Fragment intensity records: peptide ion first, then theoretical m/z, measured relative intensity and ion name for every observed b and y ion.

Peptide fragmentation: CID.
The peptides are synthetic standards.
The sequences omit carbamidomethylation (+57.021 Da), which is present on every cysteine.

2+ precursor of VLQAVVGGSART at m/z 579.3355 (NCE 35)
213.1598   0.03 <b2>, 276.1666   0.10 <y2>, 341.2183   0.11 <b3>, 347.2037   0.11 <y3>, 412.2554   0.13 <b4>, 434.2358   0.11 <y4>,
473.2592   0.18 <y10²⁺>, 491.2572   0.32 <y5>, 511.3239   0.53 <b5>, 519.8063   0.81 <b11²⁺>, 529.8013   0.10 <y11²⁺>, 548.2787   1.00 <y6>,
610.3923   0.37 <b6>, 647.3471   0.64 <y7>, 667.4138   0.24 <b7>, 724.4352   0.11 <b8>, 746.4155   0.18 <y8>, 811.4672   0.10 <b9>,
817.4526   0.19 <y9>, 882.5043   0.10 <b10>, 945.5112   0.08 <y10>, 1038.6055   0.03 <b11>

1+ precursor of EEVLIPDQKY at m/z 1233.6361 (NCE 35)
438.2347   0.07 <y3>, 471.2449   0.02 <b4>, 553.2617   0.01 <y4>, 584.3290   0.04 <b5>, 650.3144   1.00 <y5>, 763.3985   0.10 <y6>,
796.4087   0.01 <b7>, 876.4825   0.07 <y7>, 924.4673   0.03 <b8>, 975.5510   0.07 <y8>, 1052.5623   0.03 <b9>, 1104.5935   0.02 <y9>

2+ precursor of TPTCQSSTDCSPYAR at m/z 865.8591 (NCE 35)
246.1561   0.04 <y2>, 300.1554   0.04 <b3>, 409.2194   0.08 <y3>, 434.6845   0.02 <y7²⁺>, 460.1860   0.07 <b4>, 485.2084   0.02 <y8²⁺>,
506.2722   0.59 <y4>, 528.7244   0.02 <y9²⁺>, 572.2404   0.03 <y10²⁺>, 588.2446   0.10 <b5>, 593.3042   0.22 <y5>, 675.2767   0.10 <b6>,
716.2850   0.06 <y12²⁺>, 753.3348   0.93 <y6>, 762.3087   0.16 <b7>, 766.8088   0.26 <y13²⁺>, 815.3352   0.40 <y14²⁺>, 868.3618   0.01 <y7>,
969.4095   0.37 <y8>, 978.3833   0.29 <b9>, 1056.4415   0.57 <y9>, 1138.4139   0.04 <b10>, 1143.4735   1.00 <y10>, 1225.4459   0.13 <b11>,
1271.5321   0.28 <y11>, 1431.5627   0.18 <y12>, 1485.5620   0.04 <b13>, 1532.6105   0.17 <y13>, 1556.5992   0.04 <b14>

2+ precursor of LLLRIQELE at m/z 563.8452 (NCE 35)
227.1754   0.11 <b2>, 261.1445   0.22 <y2>, 340.2595   0.05 <b3>, 369.2552   0.01 <b6²⁺>, 390.1871   0.28 <y3>, 394.2191   0.01 <y6²⁺>,
433.7766   0.49 <b7²⁺>, 490.3186   1.00 <b8²⁺>, 496.3606   0.15 <b4>, 507.3031   0.09 <y8²⁺>, 518.2457   0.24 <y4>, 609.4446   0.24 <b5>,
631.3297   0.05 <y5>, 737.5032   0.58 <b6>, 787.4308   0.08 <y6>, 866.5458   0.70 <b7>, 900.5149   0.30 <y7>, 979.6299   0.56 <b8>

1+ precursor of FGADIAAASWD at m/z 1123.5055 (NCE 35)
391.1612   0.09 <b4>, 478.1932   0.02 <y4>, 504.2453   0.05 <b5>, 549.2303   0.09 <y5>, 575.2824   0.15 <b6>, 620.2675   0.22 <y6>,
646.3195   0.48 <b7>, 717.3566   0.78 <b8>, 733.3515   0.12 <y7>, 804.3887   0.54 <b9>, 848.3785   0.06 <y8>, 919.4156   0.18 <y9>,
976.4371   0.01 <y10>, 990.4680   1.00 <b10>

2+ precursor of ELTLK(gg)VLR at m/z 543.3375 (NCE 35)
175.1190   0.33 <y1>, 243.1339   0.11 <b2>, 288.2030   0.58 <y2>, 315.2083   0.03 <y4²⁺>, 344.1816   0.08 <b3>, 371.7503   0.23 <y5²⁺>,
387.2714   0.96 <y3>, 422.2742   0.87 <y6²⁺>, 456.2816   0.06 <b7²⁺>, 457.2657   0.14 <b4>, 478.8162   0.10 <y7²⁺>, 629.4093   1.00 <y4>,
699.4036   0.12 <b5>, 742.4934   0.31 <y5>, 798.4720   0.12 <b6>, 843.5411   0.54 <y6>, 911.5560   0.26 <b7>

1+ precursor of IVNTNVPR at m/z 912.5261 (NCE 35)
272.1717   0.30 <y2>, 327.2027   0.20 <b3>, 371.2401   0.20 <y3>, 428.2504   0.20 <b4>, 485.2831   0.27 <y4>, 542.2933   0.54 <b5>,
586.3307   0.31 <y5>, 641.3617   1.00 <b6>, 700.3737   0.17 <y6>, 738.4145   0.05 <b7>, 799.4421   0.10 <y7>